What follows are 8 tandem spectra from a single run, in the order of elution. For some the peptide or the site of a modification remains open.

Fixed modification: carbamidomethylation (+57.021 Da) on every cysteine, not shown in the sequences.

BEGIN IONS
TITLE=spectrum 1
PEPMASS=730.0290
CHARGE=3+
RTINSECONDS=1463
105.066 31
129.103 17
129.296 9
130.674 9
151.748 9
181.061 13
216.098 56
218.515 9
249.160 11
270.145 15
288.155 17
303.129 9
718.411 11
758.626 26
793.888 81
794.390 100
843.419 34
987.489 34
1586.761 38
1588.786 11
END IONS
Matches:
1) SQSSIVPEEEQAANKGEEKK (very likely, 90%)
Mods: none
Fragment matches: 794.390 (y14 2+ isotope), 793.888 (y14 2+), 216.098 (b2), 1586.761 (y14), 843.419 (y15 2+), 129.103 (y1-H2O), 288.155 (internal-SSI), 270.145 (internal-SSI-H2O), 718.411 (y6), 303.129 (b3)

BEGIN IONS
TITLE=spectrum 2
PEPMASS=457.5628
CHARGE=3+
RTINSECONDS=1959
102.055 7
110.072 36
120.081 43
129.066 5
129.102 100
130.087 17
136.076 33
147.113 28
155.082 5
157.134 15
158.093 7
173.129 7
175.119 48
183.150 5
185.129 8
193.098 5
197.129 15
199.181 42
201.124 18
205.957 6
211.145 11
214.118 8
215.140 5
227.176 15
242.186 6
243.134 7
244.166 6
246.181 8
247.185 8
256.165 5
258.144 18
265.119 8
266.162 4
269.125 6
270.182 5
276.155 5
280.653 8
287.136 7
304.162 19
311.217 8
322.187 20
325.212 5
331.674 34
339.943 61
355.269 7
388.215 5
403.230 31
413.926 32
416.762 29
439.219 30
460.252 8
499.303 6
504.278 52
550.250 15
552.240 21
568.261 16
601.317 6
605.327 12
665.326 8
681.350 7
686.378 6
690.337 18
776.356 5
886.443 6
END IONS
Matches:
1) HKGYGFIEYEK (near certain, 98%)
Mods: none
Fragment matches: 129.102 (y1-H2O), 120.081 (imm(F)), 110.072 (imm(H)), 136.076 (imm(Y)), 439.219 (y3), 147.113 (y1), 690.337 (b6), 258.144 (y2-H2O), 130.087 (y1-NH3), 568.261 (y4), 550.250 (y4-H2O), 681.350 (y5), 102.055 (imm(E)), 276.155 (y2), 266.162 (b2)
Further peaks fit a co-eluting peptide: LKLIANNTTVER, 3+, precursor 457.94. Ions: 175.119 (y1), 242.186 (b2), 304.162 (y2), 355.269 (b3), 403.230 (y3), 504.278 (y4), 605.327 (y5)

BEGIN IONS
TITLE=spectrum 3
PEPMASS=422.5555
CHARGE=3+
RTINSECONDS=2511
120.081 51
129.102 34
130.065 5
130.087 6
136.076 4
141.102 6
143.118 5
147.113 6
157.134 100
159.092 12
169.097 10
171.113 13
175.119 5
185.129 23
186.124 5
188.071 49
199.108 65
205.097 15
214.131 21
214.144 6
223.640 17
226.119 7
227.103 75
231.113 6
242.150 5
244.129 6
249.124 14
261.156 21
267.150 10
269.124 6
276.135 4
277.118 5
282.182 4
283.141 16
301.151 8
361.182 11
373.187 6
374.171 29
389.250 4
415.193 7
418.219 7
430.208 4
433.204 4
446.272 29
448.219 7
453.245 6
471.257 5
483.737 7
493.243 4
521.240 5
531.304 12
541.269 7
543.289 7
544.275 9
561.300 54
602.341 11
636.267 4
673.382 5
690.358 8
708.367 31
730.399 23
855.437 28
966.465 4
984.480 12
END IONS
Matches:
1) IAPELYPYGSR (very likely, 90%)
Mods: none
Fragment matches: 157.134 (a2), 855.437 (y7), 185.129 (b2), 984.480 (y8), 361.182 (y9 3+), 483.737 (y8-H2O 2+), 541.269 (y9 2+), 175.119 (y1), 136.076 (imm(Y)), 282.182 (b3), 966.465 (y8-H2O)

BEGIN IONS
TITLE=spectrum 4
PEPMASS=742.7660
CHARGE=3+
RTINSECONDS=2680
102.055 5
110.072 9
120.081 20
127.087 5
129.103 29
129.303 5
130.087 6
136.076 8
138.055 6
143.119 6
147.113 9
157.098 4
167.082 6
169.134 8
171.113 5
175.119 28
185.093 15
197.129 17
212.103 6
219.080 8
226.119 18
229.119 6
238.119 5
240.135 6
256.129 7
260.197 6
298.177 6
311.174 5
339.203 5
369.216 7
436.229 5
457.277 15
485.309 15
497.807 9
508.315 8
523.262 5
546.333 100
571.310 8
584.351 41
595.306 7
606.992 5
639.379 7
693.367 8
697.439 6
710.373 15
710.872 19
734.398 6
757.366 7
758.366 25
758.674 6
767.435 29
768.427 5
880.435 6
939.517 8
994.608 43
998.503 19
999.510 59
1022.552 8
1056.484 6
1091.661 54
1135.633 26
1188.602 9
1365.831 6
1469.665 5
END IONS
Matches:
1) ALEKEPVPSALPPSLIPPSKR (very likely, 90%)
Mods: none
Fragment matches: 546.333 (y10 2+), 1091.661 (y10), 994.608 (y9), 584.351 (y5), 767.435 (b7), 175.119 (y1), 1135.633 (b11), 497.807 (y9 2+), 1022.552 (b10), 508.315 (internal-PPSLI), 571.310 (b5), 256.129 (internal-PSA), 369.216 (internal-PSAL), 298.177 (internal-PSL), 697.439 (y6), 238.119 (internal-PSA-H2O), 102.055 (imm(E))

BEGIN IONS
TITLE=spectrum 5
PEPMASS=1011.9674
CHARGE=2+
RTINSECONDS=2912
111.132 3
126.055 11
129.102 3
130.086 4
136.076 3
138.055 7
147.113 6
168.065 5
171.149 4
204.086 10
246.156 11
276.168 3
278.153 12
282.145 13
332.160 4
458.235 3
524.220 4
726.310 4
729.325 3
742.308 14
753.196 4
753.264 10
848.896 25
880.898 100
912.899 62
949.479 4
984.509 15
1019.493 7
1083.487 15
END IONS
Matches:
1) VVPPSPM(+15.99)TDPTM(+15.99)LTDMMK (very likely, 90%)
Mods: oxidation on M7 and oxidation on M12
Fragment matches: 880.898 (y16-CH4SO 2+), 912.899 (y16 2+), 1083.487 (y9), 282.145 (internal-PPS), 278.153 (y2), 1019.493 (b10-H2O), 147.113 (y1), 524.220 (y4), 171.149 (a2), 130.086 (y1-NH3), 129.102 (y1-H2O)

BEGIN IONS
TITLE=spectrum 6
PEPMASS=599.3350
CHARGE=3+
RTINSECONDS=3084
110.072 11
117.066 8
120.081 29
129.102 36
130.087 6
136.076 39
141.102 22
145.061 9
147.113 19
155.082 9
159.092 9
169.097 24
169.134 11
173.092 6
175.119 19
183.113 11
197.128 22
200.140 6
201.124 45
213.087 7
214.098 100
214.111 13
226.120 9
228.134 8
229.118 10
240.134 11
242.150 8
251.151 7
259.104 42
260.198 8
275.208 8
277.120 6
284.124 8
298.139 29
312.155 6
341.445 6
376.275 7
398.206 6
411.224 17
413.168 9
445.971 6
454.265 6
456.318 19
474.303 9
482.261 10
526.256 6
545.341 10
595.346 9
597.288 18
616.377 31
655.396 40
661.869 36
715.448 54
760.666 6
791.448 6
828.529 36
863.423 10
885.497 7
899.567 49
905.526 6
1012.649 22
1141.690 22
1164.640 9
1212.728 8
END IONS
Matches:
1) SGNLDPAELAIVAAAQKK (near certain, 99%)
Mods: none
Fragment matches: 715.448 (y7), 899.567 (y9), 259.104 (b3), 655.396 (y13 2+), 828.529 (y8), 129.102 (y1-H2O), 616.377 (y6), 298.139 (internal-PAE), 1141.690 (y11), 1012.649 (y10), 147.113 (y1), 411.224 (internal-PAEL), 545.341 (y5), 482.261 (internal-PAELA), 145.061 (b2), 474.303 (y4), 595.346 (internal-PAELAI), 413.168 (internal-DPAE), 284.124 (internal-DPA), 1212.728 (y12), 117.066 (a2), 275.208 (y2), 242.150 (internal-VAA), 130.087 (y1-NH3)

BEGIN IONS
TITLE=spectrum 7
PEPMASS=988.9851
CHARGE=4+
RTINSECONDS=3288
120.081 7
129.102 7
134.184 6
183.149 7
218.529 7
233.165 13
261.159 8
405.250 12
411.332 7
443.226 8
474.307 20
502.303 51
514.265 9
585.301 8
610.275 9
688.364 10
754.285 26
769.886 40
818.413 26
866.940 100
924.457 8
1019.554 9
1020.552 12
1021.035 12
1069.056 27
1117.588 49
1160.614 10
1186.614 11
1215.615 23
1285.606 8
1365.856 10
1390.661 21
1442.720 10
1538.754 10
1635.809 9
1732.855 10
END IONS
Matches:
1) SMTNEAAAASAAAAAATEEPPPPLPPPPEPISTEPVETSR (toss-up, 60%)
2) something else (toss-up, 40%)
Fragment matches: 866.940 (y16 2+), 502.303 (internal-PPPPL), 1117.588 (y21 2+), 769.886 (y14 2+), 1069.056 (y20 2+), 818.413 (y15 2+), 1215.615 (y11), 1020.552 (y19 2+), 405.250 (internal-PPPL), 688.364 (y6), 1732.855 (y16), 1538.754 (y14), 1635.809 (y15)

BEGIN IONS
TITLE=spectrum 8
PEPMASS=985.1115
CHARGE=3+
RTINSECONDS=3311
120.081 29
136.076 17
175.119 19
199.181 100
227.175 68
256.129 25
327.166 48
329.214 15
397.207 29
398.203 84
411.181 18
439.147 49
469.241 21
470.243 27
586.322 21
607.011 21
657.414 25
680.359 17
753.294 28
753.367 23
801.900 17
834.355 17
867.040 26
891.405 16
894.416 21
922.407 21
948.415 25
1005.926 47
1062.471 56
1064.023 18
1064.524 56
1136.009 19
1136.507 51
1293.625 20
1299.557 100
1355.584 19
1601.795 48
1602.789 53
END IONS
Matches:
1) ILEPDDFLDDLDDEDYEEDTPKRR (very likely, 90%)
Mods: none
Fragment matches: 1299.557 (y21 2+), 199.181 (a2), 227.175 (b2), 1062.471 (y17 2+), 1005.926 (y16 2+), 120.081 (imm(F)), 657.414 (y5), 948.415 (y15 2+), 175.119 (y1), 1136.009 (y18 2+), 834.355 (y13 2+), 136.076 (imm(Y)), 329.214 (y5 2+)

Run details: Monoclonal antibodies were used to immunoprecipitate their target proteins from cell culture extracts, maize or zebrafish tissue lysates. The specific bands, identified by comparison with a negative antibody control on SDS-PAGE and Western blot, were excised and analysed by LC-MS/MS to identify the antigen. Sample details: material: SDS-PAGE gel band of immunoprecipitate; treatment: immunoprecipitation with monoclonal antibody; extract: antibody pull-down, in-gel digest. Digest: trypsin. Peptides were fragmented with HCD.